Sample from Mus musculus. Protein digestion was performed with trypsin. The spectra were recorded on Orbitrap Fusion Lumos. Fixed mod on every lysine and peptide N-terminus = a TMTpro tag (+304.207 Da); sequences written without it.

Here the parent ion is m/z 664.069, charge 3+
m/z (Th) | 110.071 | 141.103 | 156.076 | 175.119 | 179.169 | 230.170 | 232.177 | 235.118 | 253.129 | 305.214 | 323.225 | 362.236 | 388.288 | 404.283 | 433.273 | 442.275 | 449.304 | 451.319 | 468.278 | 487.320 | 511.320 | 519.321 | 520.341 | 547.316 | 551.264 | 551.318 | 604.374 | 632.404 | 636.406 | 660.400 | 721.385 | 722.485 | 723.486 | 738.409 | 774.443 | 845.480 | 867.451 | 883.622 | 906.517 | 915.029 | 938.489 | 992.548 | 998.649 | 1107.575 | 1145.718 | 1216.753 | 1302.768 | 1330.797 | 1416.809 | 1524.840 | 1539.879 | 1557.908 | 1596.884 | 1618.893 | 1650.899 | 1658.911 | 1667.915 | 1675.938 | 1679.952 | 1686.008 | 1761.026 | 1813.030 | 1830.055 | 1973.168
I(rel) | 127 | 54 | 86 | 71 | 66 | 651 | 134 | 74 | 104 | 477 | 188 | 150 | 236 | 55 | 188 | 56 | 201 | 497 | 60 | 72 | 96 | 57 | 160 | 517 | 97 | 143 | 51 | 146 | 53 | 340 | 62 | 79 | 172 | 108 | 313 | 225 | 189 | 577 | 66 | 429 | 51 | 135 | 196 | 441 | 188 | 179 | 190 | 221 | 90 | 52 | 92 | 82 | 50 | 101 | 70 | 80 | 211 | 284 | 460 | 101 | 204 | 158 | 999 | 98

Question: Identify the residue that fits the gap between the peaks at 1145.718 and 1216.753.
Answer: The distance between the peaks is 71.035, which fits the residue mass of alanine (A), 71.037.

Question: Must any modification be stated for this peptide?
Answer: Negative.

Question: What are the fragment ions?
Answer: y1 451.319, y2 883.622, y3 998.649, y4 1145.718, y5 1216.753, y6 1330.797, b1 362.236, b2 433.273, b3 547.316, b4 660.400, b5 774.443, b6 845.480, b7 992.548, b8 1107.575, b9 1539.879, a3 519.321, a4 632.404, intact tag 305.214

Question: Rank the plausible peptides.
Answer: GANINAFDKK
Confidence: confident
Not ruled out: none